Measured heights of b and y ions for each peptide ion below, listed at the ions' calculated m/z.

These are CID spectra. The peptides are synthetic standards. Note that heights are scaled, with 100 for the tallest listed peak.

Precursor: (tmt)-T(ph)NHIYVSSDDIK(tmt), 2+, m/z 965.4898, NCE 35
376.276[21] y1
411.184[15] b1
489.360[100] y2
496.777[1] y7²⁺
519.255[1] b6²⁺
525.227[7] b2
604.387[58] y3
662.286[13] b3
719.414[9] y4
760.401[2] y11²⁺
775.370[39] b4
777.856[5] b11²⁺
806.446[16] y5
893.478[70] y6
938.433[21] b5
992.546[27] y7
1037.502[27] b6
1124.534[1] b7
1155.609[74] y8
1268.694[24] y9
1326.593[34] b9
1405.752[20] y10
1441.620[45] b10
1519.795[42] y11
1554.704[13] b11

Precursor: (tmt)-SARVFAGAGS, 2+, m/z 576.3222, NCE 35
291.130[3] y4
317.202[6] b1
362.167[3] y5
388.239[5] b2
395.742[14] b5²⁺
418.225[5] y9²⁺
431.261[17] b6²⁺
459.772[34] b7²⁺
495.290[64] b8²⁺
509.235[5] y6
523.801[100] b9²⁺
544.340[16] b3
608.304[2] y7
643.409[2] b4
764.405[5] y8
790.477[6] b5
835.442[14] y9
861.514[9] b6
918.536[10] b7
989.573[11] b8
1046.594[4] b9

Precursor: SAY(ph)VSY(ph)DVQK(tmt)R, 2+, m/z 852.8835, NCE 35
402.106[3] b3
437.769[1] y5²⁺
501.174[2] b4
532.377[4] y2
559.284[2] y6²⁺
602.800[5] y7²⁺
652.334[9] y8²⁺
660.435[4] y3
759.504[12] y4
765.828[3] b10²⁺
773.849[7] y9²⁺
809.367[100] y10²⁺
831.236[5] b6
874.531[4] y5
946.263[3] b7
1117.560[1] y6
1204.593[2] y7
1530.648[3] b10

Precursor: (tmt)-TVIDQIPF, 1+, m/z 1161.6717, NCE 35
430.286[3] b2
543.370[4] b3
658.397[27] b4
786.456[45] b5
899.540[100] b6
996.593[2] b7

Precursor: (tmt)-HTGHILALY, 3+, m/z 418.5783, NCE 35
182.081[18] y1
295.165[2] y2
388.224[2] b5²⁺
444.766[4] b6²⁺
480.285[42] b7²⁺
536.827[100] b8²⁺

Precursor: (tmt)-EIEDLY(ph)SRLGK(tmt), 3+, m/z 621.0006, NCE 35
351.745[2] y4²⁺
359.213[10] b1
376.276[4] y1
395.261[5] y5²⁺
433.297[23] y2
472.297[7] b2
516.776[3] y6²⁺
546.381[20] y3
573.318[100] y7²⁺
601.339[15] b3
630.831[11] y8²⁺
658.310[14] b8²⁺
695.352[4] y9²⁺
702.482[2] y4
714.852[10] b9²⁺
716.366[76] b4
743.363[4] b10²⁺
751.895[22] y10²⁺
789.514[2] y5
829.450[10] b5
1072.480[3] b6

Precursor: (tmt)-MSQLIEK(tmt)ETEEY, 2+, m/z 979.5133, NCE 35
361.211[6] b1
448.243[4] b2
576.301[13] b3
644.889[15] b7²⁺
670.257[1] y5
689.385[18] b4
709.410[32] b8²⁺
759.934[20] b9²⁺
799.412[2] y11²⁺
802.469[20] b5
824.455[68] b10²⁺
888.976[100] b11²⁺
931.512[22] b6
1027.515[19] y6
1156.557[17] y7
1269.641[13] y8
1288.770[2] b7
1382.725[9] y9
1417.812[2] b8
1510.784[3] y10
1597.816[11] y11

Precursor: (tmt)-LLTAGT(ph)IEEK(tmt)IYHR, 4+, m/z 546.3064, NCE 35
175.119[1] y1
238.124[2] y3²⁺
312.178[3] y2
315.866[1] y5³⁺
343.254[2] b1
358.880[3] y6³⁺
401.894[5] y7³⁺
439.589[15] y8³⁺
456.338[4] b2
473.295[9] y5²⁺
475.241[11] y3
499.927[24] y9³⁺
518.934[8] y10³⁺
537.817[20] y6²⁺
557.386[7] b3
576.296[2] y12³⁺
588.325[5] y4
602.338[100] y7²⁺
628.423[8] b4
658.880[13] y8²⁺
670.036[3] b13³⁺
685.445[8] b5
749.387[3] y9²⁺
777.898[4] y10²⁺
797.947[4] b10²⁺
813.416[2] y11²⁺
854.489[3] b11²⁺
866.459[1] b6

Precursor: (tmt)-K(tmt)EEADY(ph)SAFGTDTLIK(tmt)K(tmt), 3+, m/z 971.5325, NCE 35
358.739[7] b2²⁺
367.270[3] y2²⁺
376.276[84] y1
423.812[8] y3²⁺
458.779[6] b4²⁺
480.355[11] y4²⁺
516.292[30] b5²⁺
530.878[100] y5²⁺
587.428[23] b1
588.392[10] y6²⁺
637.807[8] b6²⁺
638.916[12] y7²⁺
667.426[36] y8²⁺
681.323[16] b7²⁺
716.471[49] b2
733.534[49] y2
740.961[26] y9²⁺
776.479[41] y10²⁺
790.376[20] b9²⁺
818.887[19] b10²⁺
819.995[23] y11²⁺
845.513[44] b3
846.618[52] y3
869.410[8] b11²⁺
916.550[21] b4
926.924[59] b12²⁺
941.510[92] y12²⁺
959.702[36] y4
977.448[6] b13²⁺
999.023[21] y13²⁺
1031.577[64] b5
1033.990[10] b14²⁺
1034.542[24] y14²⁺
1060.749[32] y5
1090.532[40] b15²⁺
1099.063[8] y15²⁺
1163.585[11] y16²⁺
1175.776[19] y6
1269.161[26] b16²⁺
1274.607[8] b6
1276.824[10] y7
1333.846[27] y8
1361.639[8] b7
1432.676[14] b8
1480.914[8] y9
1551.951[1] y10
1579.745[9] b9
1636.766[2] b10
1638.983[3] y11
1852.841[17] b12
1882.013[2] y12

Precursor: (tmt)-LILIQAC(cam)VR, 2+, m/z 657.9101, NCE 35
274.187[5] y2
343.254[72] b1
434.218[6] y3
456.338[61] b2
486.787[1] y8²⁺
505.255[16] y4
569.422[73] b3
633.314[32] y5
682.506[41] b4
746.398[45] y6
810.565[32] b5
859.482[86] y7
881.602[26] b6
972.566[100] y8
1041.633[19] b7
1140.701[10] b8

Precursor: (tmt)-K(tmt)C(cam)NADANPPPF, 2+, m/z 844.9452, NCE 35
263.139[6] y2
360.192[17] y3
457.245[51] y4
524.286[12] b5²⁺
559.805[2] b6²⁺
571.287[1] y5
587.428[2] b1
616.827[32] b7²⁺
642.325[2] y6
665.353[37] b8²⁺
713.879[8] b9²⁺
762.406[4] b10²⁺
828.389[1] y8
1047.566[14] b5
1118.603[7] b6
1232.646[100] b7
1329.698[7] b8

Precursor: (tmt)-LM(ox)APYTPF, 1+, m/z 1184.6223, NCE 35
343.254[2] b1
490.290[10] b2
561.327[21] b3
624.303[3] y5
658.380[1] b4
695.340[3] y6
821.443[17] b5
842.375[1] y7
922.491[100] b6

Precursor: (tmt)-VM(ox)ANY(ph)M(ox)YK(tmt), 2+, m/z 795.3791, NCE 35
329.239[100] b1
376.276[54] y1
476.274[36] b2
522.227[5] y5²⁺
539.339[26] y2
547.311[24] b3
631.263[8] y7²⁺
661.354[18] b4
686.374[37] y3
904.384[14] b5
929.404[18] y4
1043.447[32] y5
1051.419[23] b6
1114.484[51] y6
1214.482[28] b7
1261.520[47] y7

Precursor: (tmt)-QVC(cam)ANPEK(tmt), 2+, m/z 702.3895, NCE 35
358.229[51] b1
376.276[55] y1
457.297[69] b2
474.245[2] y6²⁺
505.318[4] y2
523.779[1] y7²⁺
602.371[100] y3
617.328[32] b3
688.365[24] b4
716.414[18] y4
787.451[20] y5
802.408[79] b5
947.482[58] y6
1028.503[32] b7
1046.550[42] y7